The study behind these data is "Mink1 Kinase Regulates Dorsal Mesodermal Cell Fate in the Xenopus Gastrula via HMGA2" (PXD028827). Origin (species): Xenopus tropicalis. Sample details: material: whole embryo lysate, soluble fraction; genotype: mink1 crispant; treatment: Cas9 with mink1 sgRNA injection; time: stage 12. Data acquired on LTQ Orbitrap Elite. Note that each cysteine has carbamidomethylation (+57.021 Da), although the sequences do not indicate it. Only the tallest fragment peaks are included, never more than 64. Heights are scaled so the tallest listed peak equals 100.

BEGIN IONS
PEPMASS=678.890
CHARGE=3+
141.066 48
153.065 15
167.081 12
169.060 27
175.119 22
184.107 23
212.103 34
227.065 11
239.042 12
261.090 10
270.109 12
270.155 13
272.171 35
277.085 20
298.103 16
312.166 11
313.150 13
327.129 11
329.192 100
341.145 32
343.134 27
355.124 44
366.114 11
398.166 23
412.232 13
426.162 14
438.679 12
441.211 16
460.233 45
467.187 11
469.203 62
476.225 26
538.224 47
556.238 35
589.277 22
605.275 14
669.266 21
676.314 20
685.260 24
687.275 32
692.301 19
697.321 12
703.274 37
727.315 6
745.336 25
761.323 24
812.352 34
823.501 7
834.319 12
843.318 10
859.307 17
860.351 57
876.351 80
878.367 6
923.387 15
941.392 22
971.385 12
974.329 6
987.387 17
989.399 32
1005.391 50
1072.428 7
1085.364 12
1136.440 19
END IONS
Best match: AS[Phospho]AEGASM[Oxidation]MEDS[Phospho]SEM[Oxidation]GPR (70%); or AS[Phospho]AEGASMM[Oxidation]EDS[Phospho]SEM[Oxidation]GPR (25%)
The peaks do not settle the modification site.
Peak assignments (top candidate):
b2-H3PO4 141.066
y1 175.119
b3-H3PO4 212.103
b2 239.042
internal ME 261.090
y2 272.171
internal EM[Oxidation] 277.085
y3-NH3 312.166
y3 329.192
b4-H3PO4 341.145
internal SM[Oxidation]M 366.114
b5-H3PO4 398.166
y4-CH4SO 412.232
y8-H3PO4²⁺ 438.679
b6-H3PO4 469.203
y4 476.225
b7-H3PO4 556.238
y5 605.275
y6 692.301
b8-H3PO4 703.274
y7-H3PO4 761.323
b9-H3PO4 834.319
y7 859.307
y8-H3PO4 876.351
y8 974.329
y9-H3PO4 1005.391
y9-H2O 1085.364
y10-H3PO4 1136.440